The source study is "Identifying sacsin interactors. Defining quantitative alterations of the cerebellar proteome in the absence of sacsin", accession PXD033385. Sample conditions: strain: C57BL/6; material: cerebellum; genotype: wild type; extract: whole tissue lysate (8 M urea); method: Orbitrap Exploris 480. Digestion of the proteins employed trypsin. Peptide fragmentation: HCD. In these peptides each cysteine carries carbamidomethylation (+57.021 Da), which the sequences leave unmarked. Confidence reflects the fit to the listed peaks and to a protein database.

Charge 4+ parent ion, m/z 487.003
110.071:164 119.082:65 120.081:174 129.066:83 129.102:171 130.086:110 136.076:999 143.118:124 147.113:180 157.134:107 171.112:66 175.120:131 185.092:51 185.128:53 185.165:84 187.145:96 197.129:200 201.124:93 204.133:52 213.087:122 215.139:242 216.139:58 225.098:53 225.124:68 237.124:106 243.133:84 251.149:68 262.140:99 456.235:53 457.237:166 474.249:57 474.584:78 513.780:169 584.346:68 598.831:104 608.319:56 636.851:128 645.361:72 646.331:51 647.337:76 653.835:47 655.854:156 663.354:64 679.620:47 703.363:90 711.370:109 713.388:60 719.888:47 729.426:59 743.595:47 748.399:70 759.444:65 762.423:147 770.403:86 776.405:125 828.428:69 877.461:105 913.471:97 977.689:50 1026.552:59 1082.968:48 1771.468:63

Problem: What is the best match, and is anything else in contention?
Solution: ELYTQNGILHMLDRNK, confident

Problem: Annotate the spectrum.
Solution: 136.076 (immonium Y), 215.139 (a2), 147.113 (y1), 129.102 (y1-H2O), 513.780 (y8²⁺), 457.237 (y7²⁺), 110.071 (immonium H), 655.854 (y11²⁺), 776.405 (y6), 143.118 (internal GI-CO), 130.086 (y1-NH3), 711.370 (y12-NH3²⁺), 598.831 (y10²⁺), 913.471 (y7), 770.403 (y13²⁺), 243.133 (b2), 647.337 (y11-NH3²⁺), 645.361 (y5), 225.124 (b2-H2O), 251.149 (internal LH), 171.112 (internal GI), 1026.552 (y8), 719.888 (y12²⁺)

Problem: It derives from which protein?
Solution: RNA polymerase II subunit A C-terminal domain phosphatase SSU72 (SSU72, Q9NP77, Homo sapiens), residues 74 to 89 (other genes whose proteins hold it: 1).

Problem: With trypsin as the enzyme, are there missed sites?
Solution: 1, namely after R14.

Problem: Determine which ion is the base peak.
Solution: The ion immonium Y accounts for m/z 136.076: the immonium ion of tyrosine.